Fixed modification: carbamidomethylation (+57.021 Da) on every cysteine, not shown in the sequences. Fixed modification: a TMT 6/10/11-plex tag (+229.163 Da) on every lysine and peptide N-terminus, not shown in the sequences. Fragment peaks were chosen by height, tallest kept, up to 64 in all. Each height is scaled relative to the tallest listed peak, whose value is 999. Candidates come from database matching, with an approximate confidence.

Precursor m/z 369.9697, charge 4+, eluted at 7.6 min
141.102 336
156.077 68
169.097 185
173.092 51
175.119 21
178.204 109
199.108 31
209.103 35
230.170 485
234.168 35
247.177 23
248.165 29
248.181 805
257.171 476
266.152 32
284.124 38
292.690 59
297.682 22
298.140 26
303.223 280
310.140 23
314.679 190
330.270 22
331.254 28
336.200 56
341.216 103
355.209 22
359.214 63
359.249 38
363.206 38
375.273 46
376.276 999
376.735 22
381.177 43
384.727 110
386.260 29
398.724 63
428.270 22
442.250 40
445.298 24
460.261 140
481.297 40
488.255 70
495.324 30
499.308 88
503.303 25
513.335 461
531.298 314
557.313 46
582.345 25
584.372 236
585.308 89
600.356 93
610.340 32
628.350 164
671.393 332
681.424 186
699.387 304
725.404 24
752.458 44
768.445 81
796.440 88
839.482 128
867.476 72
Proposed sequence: PAETPAPAHK
Probability: 95%
Mods: only the fixed ones | Precursor mass error: -0.3 ppm | Explained intensity: 56% | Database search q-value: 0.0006 | Source protein: Dihydrolipoyllysine-residue succinyltransferase component of 2-oxoglutarate dehydrogenase complex, mitochondrial (Dlst, Q9D2G2) | Protein positions: 156-165 | Precursor neutral mass: 1475.850 Da | Order not shown by the fragments: P1-T4
Ions assigned: 141.10 = int(PA-CO), 169.10 = int(PA), 199.11 = int(TP), 209.10 = int(AH), 230.17 = whole tag, 257.17 = y2++, 266.15 = int(PAP), 292.69 = y3++, 341.22 = y4++, 359.25 = y1-NH3+, 376.28 = y1+, 376.74 = y5++, 495.32 = y2-H2O+, 499.31 = a3+, 513.34 = y2+, 531.30 = y8-H2O++, 584.37 = y3+, 600.36 = a4+, 610.34 = b4-H2O+, 628.35 = b4+, 681.42 = y4+, 725.40 = b5+, 752.46 = y5+, 768.45 = a6+, 796.44 = b6+

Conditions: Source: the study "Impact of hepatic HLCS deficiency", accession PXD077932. Sample source (organism): Mus musculus. Conditions of this sample: run type: fraction series; material: liver; genotype: Hlcs floxed; time: 24 h fasted; tmt mix: eGFP-injected control and iCre-injected Hlcs liver knockout; fraction: 1. Digestion was done with trypsin. Fragmentation by HCD; spectra measured on Orbitrap Fusion Lumos.